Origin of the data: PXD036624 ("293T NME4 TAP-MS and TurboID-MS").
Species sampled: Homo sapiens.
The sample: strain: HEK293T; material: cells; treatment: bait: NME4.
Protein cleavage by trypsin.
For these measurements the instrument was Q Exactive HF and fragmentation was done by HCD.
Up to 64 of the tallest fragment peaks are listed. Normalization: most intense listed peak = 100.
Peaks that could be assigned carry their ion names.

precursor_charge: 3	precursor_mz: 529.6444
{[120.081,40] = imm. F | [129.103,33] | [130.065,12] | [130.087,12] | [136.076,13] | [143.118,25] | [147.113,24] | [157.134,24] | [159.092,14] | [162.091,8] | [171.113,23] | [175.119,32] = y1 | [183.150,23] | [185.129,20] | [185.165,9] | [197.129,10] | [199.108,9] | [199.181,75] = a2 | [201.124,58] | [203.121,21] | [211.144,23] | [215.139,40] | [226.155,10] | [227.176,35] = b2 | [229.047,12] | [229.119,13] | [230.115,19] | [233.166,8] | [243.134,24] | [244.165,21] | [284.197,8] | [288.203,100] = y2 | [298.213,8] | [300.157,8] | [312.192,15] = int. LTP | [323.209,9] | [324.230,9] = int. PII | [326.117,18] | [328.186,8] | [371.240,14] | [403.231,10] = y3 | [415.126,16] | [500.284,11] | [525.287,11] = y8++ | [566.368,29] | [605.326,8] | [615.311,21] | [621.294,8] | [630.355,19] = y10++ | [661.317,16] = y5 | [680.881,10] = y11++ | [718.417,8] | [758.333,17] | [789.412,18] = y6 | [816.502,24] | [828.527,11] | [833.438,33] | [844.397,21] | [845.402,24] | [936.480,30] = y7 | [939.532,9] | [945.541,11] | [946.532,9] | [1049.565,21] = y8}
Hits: {"ILTPIIFKEEN[Deamidated]LR": "99%"}
PTMs: deamidation on N11
Chemical formula: C74H123N17O21
Share of listed intensity explained: 34%
Backbone bonds with an ion: 9 of 12
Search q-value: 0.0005
Protein: Small ribosomal subunit protein mS22 (MRPS22, P82650)
Organism: Homo sapiens
Neutral mass: 1585.911 Da
Order taken from the database: P4-I5